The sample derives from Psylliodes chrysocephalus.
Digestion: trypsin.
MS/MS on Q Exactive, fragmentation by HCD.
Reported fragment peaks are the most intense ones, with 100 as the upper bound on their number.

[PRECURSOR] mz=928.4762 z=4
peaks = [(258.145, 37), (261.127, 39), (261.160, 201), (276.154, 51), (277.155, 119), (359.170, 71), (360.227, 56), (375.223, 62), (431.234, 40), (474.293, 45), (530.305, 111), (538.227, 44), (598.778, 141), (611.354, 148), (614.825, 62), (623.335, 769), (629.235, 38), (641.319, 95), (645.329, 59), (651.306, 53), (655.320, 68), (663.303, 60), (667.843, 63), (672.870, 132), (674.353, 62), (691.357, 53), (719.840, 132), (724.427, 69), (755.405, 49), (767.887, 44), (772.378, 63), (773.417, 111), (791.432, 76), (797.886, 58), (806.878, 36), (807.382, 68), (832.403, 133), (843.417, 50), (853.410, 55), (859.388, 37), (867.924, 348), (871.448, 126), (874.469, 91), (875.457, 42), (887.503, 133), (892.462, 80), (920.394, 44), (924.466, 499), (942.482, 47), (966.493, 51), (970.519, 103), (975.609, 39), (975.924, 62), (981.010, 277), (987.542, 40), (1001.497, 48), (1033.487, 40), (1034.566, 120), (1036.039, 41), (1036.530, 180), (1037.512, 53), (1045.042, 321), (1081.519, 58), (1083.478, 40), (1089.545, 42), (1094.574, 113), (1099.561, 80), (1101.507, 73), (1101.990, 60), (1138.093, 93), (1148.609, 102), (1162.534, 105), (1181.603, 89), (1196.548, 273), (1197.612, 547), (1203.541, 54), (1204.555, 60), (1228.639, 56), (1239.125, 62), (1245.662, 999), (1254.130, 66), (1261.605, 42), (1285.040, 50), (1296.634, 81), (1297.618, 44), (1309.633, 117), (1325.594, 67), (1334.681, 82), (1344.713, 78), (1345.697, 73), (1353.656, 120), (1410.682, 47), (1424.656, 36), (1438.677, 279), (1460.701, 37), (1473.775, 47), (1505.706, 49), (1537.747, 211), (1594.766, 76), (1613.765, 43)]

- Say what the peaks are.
  y4: 431.234
y5: 530.305
y6: 645.329
y9: 1001.497
y11: 1197.612
y12: 1334.681
y12²⁺: 667.843
y14²⁺: 767.887
y15²⁺: 832.403
y16²⁺: 867.924
y17²⁺: 924.466
y18²⁺: 981.010
y19²⁺: 1045.042
y20²⁺: 1094.574
y21²⁺: 1138.093
y22²⁺: 1181.603
y23²⁺: 1239.125
y24²⁺: 1296.634
y25²⁺: 1353.656
y27²⁺: 1460.701
b2: 261.160
b3: 360.227
b8: 791.432
b9: 892.462
y19-H2O²⁺: 1036.039
y19-NH3²⁺: 1036.530
b7-H2O: 674.353
b8-H2O: 773.417
b9-H2O: 874.469
b10-H2O: 987.542
b15-H2O: 1505.706
b25-NH3²⁺: 1297.618
int(GTV): 258.145

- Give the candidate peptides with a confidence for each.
  - IFVSSGTVTINDDSSVQILAEEAHPVENLDVNAAR [90%]

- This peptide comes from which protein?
  ATP synthase F(1) complex subunit delta, mitochondrial (PSYICH_LOCUS3320, A0A9P0CQA7), residues 87 to 121.

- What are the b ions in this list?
  b2, b3, b8 and b9.

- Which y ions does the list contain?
  y4, y5, y6, y9, y11, y12, y14, y15, y16, y17, y18, y19, y20, y21, y22, y23, y24, y25 and y27.

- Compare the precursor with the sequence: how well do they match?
  With a calculated m/z of 928.4682, the error comes to +8.7 ppm.